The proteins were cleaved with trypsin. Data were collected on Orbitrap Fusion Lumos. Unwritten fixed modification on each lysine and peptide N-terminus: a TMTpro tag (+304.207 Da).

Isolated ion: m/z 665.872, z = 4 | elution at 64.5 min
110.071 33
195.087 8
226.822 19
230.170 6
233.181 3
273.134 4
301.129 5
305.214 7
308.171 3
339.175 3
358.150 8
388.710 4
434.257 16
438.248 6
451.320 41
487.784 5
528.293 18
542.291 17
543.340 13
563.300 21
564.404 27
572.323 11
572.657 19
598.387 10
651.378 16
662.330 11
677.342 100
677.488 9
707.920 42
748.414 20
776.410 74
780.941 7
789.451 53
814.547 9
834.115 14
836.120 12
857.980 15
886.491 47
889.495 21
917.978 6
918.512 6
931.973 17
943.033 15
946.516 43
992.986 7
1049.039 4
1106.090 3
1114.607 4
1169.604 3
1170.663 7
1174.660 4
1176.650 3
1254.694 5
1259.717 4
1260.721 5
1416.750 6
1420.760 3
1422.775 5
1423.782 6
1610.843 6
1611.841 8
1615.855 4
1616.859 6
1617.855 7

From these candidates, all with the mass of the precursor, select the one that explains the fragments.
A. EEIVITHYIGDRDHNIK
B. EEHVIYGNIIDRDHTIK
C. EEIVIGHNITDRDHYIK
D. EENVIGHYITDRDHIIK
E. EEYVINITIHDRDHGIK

Best fit: D
How many b and y ions match? 5 for A, 7 for B, 5 for C, 20 for D and 7 for E.

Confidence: 99%
Fragment ions: 677.342 -> b3 | 776.410 -> b4 | 789.451 -> y10²⁺ | 886.491 -> y12²⁺ | 946.516 -> b6 | 707.920 -> y9²⁺ | 451.320 -> y1 | 110.071 -> imm H | 564.404 -> y2 | 563.300 -> b2 | 889.495 -> b5 | 748.414 -> a4 | 572.657 -> y11³⁺+i | 542.291 -> b7²⁺ | 651.378 -> y8²⁺ | 434.257 -> b1 | 857.980 -> y11²⁺ | 943.033 -> y13²⁺ | 543.340 -> y6²⁺ | 572.323 -> y11³⁺ | 814.547 -> y4 | 677.488 -> y3 | 195.087 -> int. GH | 358.150 -> int. GHY | 780.941 -> y10-NH3²⁺ | 305.214 -> intact tag | 301.129 -> int. HY | 1049.039 -> b15²⁺ | 273.134 -> int. HY-CO | 308.171 -> int. IGH